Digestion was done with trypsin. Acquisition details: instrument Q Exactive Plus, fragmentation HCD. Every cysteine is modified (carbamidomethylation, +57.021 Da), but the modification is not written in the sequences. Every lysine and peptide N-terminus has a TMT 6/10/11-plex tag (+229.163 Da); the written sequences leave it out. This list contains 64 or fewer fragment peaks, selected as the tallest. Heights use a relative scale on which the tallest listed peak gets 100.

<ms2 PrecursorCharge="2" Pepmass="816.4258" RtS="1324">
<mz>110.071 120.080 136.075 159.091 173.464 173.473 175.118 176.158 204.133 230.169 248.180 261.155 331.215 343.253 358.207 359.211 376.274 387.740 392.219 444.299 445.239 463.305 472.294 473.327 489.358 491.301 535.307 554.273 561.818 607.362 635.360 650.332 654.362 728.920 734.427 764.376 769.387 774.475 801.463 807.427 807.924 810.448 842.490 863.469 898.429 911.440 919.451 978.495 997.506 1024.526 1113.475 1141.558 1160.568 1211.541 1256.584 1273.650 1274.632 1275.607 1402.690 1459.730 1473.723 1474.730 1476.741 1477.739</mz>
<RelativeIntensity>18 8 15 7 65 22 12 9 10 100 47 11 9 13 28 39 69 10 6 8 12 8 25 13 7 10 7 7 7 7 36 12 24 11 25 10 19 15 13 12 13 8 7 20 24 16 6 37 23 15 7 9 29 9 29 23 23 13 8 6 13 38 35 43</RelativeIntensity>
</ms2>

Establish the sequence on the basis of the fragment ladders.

The precursor at m/z 816.4258, charge 2+, has a neutral mass of 1630.837 Da.

Here is the y series, read from the C-terminus and starting from water plus a proton (19.018):
y1 376.274: +357.256 = K(+229.16)
y2 491.301: +115.027 = D
y3 654.362: +163.061 = Y
y4 769.387: +115.025 = D
y5 898.429: +129.042 = E
y6 997.506: +99.077 = V
y7 1160.568: +163.062 = Y
y8 1273.650: +113.082 = L/I
What remains between the final y ion and the whole peptide (MH+)? 358.19 = E with the terminal +229.16

Take a proton (1.007) as the start and read the b series from the N-terminus:
b1 359.211: +358.204 = E with the terminal +229.16
b2 472.294: +113.083 = L/I
b3 635.360: +163.066 = Y
b4 734.427: +99.067 = V
b5 863.469: +129.042 = E
b6 978.495: +115.026 = D
b7 1141.558: +163.063 = Y
b8 1256.584: +115.026 = D
What remains between the final b ion and the whole peptide (MH+, less water)? 357.25 = K(+229.16)

The assignment is ELYVEDYDK, and calculation gives its mass as 1630.850 Da. The steps do not tell L from I, so the letters chosen there are not shown by the ladders.

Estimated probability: 90%
Fragment ions: 230.169: whole tag; 376.274: y1; 359.211: b1; 978.495: b6; 635.360: b3; 1160.568: y7; 1256.584: b8; 734.427: b4; 472.294: b2; 654.362: y3; 898.429: y5; 997.506: y6; 1273.650: y8; 863.469: b5; 769.387: y4; 136.075: immonium Y; 807.924: precursor-NH3++; 807.427: precursor-H2O++; 491.301: y2; 1141.558: b7; 331.215: a1; 444.299: a2; 607.362: a3